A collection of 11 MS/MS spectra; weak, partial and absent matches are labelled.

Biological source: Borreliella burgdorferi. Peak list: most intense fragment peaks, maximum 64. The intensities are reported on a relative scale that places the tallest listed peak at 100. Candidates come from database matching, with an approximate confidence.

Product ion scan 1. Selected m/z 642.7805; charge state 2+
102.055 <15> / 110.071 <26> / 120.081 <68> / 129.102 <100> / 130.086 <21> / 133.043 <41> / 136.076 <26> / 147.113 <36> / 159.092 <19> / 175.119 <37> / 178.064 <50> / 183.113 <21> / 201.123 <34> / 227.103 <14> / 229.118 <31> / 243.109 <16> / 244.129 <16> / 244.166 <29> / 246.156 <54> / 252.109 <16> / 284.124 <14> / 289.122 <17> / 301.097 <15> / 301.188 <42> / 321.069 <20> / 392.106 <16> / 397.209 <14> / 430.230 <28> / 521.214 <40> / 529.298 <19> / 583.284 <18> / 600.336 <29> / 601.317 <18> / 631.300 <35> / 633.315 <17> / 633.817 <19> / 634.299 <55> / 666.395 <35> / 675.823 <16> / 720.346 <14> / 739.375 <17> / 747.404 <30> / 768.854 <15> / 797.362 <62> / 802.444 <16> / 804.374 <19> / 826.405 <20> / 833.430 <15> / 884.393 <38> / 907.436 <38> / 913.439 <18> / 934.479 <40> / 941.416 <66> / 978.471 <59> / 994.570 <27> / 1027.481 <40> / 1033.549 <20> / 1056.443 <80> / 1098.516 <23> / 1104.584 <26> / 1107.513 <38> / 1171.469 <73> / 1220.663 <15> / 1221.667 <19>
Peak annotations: 175.12 -> y1; 246.16 -> y2; 521.21 -> y4; 634.30 -> y5; 797.36 -> y6; 884.39 -> y7; 941.42 -> y8; 1056.44 -> y9; 1171.47 -> y10; 229.12 -> b2; 201.12 -> a2; 133.04 -> immonium C(cam); 136.08 -> immonium Y
Rank 1: LDDGSYLC[Carbamidomethyl]DAR
Confidence: 99%
Modified residues: carbamidomethylation on C8; Monoisotopic mass: 1283.5452 Da; Error: +1.0 ppm; Share of listed intensity explained: 33%

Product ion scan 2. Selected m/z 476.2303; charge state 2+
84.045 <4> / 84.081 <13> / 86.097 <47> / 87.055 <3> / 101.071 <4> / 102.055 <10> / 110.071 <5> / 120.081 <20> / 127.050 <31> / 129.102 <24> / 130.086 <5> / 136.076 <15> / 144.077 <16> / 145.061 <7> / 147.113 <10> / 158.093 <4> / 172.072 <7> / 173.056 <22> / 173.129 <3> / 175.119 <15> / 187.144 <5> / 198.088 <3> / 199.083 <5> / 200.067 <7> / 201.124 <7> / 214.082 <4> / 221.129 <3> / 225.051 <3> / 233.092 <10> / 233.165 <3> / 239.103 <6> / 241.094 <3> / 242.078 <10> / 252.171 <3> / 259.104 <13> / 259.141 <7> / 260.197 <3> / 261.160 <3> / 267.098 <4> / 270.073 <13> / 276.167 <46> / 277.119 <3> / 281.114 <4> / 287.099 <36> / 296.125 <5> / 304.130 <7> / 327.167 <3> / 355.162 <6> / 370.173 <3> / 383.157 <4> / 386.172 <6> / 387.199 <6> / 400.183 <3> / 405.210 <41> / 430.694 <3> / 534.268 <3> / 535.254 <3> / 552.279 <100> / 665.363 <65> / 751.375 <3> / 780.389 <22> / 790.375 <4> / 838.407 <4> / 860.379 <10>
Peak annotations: -
Rank 1: no confident match

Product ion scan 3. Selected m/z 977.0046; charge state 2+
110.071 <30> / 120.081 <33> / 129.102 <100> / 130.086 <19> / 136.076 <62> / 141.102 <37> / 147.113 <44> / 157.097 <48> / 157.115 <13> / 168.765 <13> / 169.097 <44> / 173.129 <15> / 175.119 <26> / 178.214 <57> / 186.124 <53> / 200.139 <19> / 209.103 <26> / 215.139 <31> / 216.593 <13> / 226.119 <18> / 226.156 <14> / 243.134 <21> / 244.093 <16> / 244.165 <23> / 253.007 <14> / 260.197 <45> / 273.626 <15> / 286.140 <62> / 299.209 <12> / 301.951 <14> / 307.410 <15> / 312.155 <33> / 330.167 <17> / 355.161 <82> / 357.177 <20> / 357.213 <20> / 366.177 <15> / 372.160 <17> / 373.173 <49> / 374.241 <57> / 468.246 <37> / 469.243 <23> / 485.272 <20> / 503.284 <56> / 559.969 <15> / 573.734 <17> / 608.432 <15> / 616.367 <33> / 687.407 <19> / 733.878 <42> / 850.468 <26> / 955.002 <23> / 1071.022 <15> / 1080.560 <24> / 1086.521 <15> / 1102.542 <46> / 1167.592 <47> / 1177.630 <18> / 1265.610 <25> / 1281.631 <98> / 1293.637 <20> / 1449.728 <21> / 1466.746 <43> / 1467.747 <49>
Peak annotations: -
Rank 1: none found

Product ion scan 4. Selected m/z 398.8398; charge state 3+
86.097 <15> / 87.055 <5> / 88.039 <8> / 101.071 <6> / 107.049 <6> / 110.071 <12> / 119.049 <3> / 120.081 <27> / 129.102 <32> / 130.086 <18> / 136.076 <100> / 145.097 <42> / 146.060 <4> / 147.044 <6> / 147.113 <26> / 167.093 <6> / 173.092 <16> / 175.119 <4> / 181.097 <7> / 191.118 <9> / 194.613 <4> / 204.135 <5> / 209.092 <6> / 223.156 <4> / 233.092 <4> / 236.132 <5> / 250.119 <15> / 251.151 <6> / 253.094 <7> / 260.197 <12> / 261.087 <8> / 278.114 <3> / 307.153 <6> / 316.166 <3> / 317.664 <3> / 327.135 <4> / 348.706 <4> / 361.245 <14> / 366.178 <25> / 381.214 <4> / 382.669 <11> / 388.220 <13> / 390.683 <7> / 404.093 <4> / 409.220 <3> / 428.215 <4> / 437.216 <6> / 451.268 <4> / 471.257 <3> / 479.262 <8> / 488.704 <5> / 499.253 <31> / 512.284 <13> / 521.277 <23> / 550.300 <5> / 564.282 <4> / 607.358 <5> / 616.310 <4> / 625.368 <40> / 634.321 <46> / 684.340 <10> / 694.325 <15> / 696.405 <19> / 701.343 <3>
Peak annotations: 147.11 -> y1; 260.20 -> y2; 204.14 -> y3²⁺; 382.67 -> y5²⁺; 129.10 -> y1-H2O; 130.09 -> y1-NH3; 488.70 -> y7-H2O²⁺; 366.18 -> parent-H3PO4³⁺; 86.10 -> immonium L/I; 87.06 -> immonium N; 88.04 -> immonium D; 120.08 -> immonium F; 136.08 -> immonium Y
Rank 1: SIDN[Deamidated]Y[Phospho]NFLK
Confidence: 65%
Competing matches: SIDNY[Phospho]N[Deamidated]FLK - 30%

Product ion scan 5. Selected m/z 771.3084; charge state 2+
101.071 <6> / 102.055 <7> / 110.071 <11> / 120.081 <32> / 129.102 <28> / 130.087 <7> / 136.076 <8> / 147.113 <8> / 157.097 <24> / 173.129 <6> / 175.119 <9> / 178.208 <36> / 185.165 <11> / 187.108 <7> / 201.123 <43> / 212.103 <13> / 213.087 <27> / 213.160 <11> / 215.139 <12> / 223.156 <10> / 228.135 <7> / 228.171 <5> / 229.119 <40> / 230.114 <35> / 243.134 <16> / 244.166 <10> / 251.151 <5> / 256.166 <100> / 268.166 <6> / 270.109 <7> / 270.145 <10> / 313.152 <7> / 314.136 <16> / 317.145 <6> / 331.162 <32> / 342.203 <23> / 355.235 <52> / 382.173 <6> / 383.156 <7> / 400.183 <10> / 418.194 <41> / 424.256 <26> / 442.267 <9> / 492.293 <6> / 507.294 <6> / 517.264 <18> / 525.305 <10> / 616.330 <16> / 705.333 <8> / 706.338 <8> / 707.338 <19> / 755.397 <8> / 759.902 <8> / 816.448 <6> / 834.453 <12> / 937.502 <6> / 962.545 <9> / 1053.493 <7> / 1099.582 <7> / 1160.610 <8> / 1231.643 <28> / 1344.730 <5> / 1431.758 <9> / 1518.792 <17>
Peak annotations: -
Rank 1: unknown

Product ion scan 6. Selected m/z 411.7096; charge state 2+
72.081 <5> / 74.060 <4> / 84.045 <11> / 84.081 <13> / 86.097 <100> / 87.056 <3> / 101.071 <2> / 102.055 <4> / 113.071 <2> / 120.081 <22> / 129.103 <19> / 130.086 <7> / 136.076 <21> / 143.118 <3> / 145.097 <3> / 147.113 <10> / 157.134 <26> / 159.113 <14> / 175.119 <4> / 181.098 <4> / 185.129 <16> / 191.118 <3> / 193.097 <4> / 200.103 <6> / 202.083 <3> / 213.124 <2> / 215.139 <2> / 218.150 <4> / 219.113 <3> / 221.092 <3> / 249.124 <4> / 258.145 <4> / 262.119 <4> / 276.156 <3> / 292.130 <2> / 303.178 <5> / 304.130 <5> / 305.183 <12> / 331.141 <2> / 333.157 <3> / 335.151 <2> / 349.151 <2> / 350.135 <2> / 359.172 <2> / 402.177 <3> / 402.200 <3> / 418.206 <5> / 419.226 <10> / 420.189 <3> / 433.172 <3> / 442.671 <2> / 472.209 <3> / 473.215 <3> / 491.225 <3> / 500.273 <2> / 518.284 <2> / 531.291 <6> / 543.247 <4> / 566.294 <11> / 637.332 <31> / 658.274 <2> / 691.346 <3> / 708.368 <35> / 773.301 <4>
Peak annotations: 147.11 -> y1; 566.29 -> y5; 637.33 -> y6; 708.37 -> y7; 129.10 -> y1-H2O; 130.09 -> y1-NH3; 333.16 -> y3-H2O; 691.35 -> y7-NH3; 658.27 -> b7-H2O; 87.06 -> a1; 84.08 -> immonium K-NH3
Rank 1: NAASKM[Oxidation]GK
Confidence: 99%
Modified residues: oxidation on M6; Monoisotopic mass: 821.4065 Da; Error: -2.3 ppm; Share of listed intensity explained: 27%

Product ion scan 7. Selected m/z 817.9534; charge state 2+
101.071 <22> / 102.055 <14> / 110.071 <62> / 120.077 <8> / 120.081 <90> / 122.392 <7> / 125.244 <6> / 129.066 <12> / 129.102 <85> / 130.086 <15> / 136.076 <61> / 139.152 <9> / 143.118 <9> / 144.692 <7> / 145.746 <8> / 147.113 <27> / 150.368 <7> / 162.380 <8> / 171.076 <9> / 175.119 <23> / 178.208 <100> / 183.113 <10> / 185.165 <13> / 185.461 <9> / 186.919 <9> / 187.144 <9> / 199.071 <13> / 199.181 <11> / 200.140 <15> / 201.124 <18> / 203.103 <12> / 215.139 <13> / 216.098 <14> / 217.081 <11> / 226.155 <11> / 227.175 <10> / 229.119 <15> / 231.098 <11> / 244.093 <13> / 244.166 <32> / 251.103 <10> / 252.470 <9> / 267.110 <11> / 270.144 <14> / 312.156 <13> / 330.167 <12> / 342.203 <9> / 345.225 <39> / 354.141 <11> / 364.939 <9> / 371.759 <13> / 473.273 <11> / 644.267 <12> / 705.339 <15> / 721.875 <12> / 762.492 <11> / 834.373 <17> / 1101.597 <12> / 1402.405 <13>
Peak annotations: -
Rank 1: unassigned

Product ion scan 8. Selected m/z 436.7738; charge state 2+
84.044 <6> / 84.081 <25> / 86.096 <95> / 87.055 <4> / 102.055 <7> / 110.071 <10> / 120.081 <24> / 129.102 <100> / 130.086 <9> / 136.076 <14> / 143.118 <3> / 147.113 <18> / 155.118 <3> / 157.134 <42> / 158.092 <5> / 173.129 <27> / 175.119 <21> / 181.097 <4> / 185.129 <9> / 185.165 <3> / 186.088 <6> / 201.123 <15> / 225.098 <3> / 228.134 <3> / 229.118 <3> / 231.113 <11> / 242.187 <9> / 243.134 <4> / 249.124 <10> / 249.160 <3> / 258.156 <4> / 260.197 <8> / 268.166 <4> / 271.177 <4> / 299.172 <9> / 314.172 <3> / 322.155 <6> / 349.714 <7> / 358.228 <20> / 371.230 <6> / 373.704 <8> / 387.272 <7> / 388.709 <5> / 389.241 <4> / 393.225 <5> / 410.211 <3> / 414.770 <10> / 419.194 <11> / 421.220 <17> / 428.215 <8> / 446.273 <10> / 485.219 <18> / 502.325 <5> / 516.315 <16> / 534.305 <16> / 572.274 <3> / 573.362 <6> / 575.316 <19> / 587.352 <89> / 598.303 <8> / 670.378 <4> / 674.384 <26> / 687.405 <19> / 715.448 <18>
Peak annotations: 175.12 -> y1; 387.27 -> y3; 516.32 -> y4; 587.35 -> y5; 715.45 -> y6; 358.23 -> y6²⁺; 158.09 -> y1-NH3; 271.18 -> y2-NH3; 349.71 -> y6-NH3²⁺; 84.04 -> immonium E-H2O; 84.08 -> immonium K-NH3; 86.10 -> immonium L/I; 102.06 -> immonium E
Rank 1: [Acetyl]-LKAEVIR with an M+2 precursor
Confidence: 90%
Modified residues: acetylation on the N-terminus; Monoisotopic mass: 869.5335 Da; Share of listed intensity explained: 35%

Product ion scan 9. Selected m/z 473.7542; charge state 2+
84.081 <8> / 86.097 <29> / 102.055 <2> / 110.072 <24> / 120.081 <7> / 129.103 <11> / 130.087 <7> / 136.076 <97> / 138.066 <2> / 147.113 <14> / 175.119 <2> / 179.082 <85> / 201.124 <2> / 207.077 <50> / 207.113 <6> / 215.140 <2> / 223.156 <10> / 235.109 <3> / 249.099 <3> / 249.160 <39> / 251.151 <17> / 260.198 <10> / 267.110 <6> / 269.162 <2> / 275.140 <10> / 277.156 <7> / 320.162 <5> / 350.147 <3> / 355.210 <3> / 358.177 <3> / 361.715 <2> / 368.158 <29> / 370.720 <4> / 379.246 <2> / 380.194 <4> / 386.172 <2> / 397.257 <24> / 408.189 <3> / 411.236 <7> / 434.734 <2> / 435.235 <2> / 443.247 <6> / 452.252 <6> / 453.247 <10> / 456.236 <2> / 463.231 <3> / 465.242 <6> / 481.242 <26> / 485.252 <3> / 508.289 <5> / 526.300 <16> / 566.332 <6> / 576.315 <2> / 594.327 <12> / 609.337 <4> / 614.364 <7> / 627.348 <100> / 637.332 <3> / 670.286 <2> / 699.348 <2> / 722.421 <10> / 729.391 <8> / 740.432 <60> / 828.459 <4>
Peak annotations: 147.11 -> y1; 260.20 -> y2; 397.26 -> y3; 526.30 -> y4; 627.35 -> y5; 740.43 -> y6; 370.72 -> y6²⁺; 129.10 -> y1-H2O; 130.09 -> y1-NH3; 379.25 -> y3-H2O; 508.29 -> y4-H2O; 609.34 -> y5-H2O; 722.42 -> y6-H2O; 361.72 -> y6-H2O²⁺; 215.14 -> int(LT); 223.16 -> int(HL-CO); 249.10 -> int(EH-H2O); 251.15 -> int(HL); 267.11 -> int(EH); 350.15 -> int(TEH-H2O); 368.16 -> int(TEH); 380.19 -> int(EHL); 481.24 -> int(LTEH); 84.08 -> immonium K-NH3; 86.10 -> immonium L/I; 102.06 -> immonium E; 110.07 -> immonium H; 136.08 -> immonium Y
Rank 1: [Acetyl]-YLTEHLK with an M+1 precursor
Confidence: 90%
Modified residues: acetylation on the N-terminus; Monoisotopic mass: 944.4967 Da; Share of listed intensity explained: 62%

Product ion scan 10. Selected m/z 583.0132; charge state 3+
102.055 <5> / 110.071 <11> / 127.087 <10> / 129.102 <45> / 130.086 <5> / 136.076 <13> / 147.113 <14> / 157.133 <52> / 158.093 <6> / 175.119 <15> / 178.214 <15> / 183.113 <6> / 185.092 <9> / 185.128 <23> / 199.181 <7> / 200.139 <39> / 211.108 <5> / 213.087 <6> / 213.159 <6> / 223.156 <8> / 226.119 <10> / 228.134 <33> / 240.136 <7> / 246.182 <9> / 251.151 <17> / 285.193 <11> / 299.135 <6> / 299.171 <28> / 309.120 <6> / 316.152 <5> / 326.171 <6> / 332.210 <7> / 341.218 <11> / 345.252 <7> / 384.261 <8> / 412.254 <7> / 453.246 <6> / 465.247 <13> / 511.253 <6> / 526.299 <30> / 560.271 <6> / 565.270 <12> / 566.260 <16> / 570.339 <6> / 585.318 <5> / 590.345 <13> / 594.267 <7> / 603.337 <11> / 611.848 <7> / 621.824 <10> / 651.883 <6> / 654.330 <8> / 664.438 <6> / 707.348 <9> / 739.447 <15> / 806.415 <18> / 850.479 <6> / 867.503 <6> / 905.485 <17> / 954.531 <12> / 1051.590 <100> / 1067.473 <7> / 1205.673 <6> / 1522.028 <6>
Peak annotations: 147.11 -> y1; 246.18 -> y2; 345.25 -> y3; 739.45 -> y7; 867.50 -> y8; 954.53 -> y9; 1051.59 -> y10; 526.30 -> y10²⁺; 590.35 -> y11²⁺; 129.10 -> y1-H2O; 130.09 -> y1-NH3; 850.48 -> y8-NH3; 341.22 -> int(LNI); 594.27 -> int(PSQGSH); 110.07 -> immonium H
Rank 1: [Acetyl]-ALNIIKPSQGSHLVVK with an M+1 precursor
Confidence: 75%
Competing matches: [Acetyl]-ALN[Deamidated]IIKPSQGSHLVVK - 10%

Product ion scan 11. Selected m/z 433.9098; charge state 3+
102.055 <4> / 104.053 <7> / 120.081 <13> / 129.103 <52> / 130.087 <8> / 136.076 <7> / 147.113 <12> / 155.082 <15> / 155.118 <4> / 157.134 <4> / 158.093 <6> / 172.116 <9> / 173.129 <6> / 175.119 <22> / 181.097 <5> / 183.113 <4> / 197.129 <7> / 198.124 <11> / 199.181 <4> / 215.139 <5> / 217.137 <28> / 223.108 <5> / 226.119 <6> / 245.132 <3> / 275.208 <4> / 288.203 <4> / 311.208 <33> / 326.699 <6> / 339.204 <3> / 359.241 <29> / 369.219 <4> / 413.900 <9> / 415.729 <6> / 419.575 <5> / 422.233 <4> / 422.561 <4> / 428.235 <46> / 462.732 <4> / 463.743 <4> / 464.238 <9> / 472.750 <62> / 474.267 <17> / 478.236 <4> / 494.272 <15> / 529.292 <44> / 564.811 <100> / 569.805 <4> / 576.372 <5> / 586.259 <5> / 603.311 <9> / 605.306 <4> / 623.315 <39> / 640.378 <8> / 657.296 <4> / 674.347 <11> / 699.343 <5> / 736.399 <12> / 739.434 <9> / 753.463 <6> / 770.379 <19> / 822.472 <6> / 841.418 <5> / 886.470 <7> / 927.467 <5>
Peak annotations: -
Rank 1: unassigned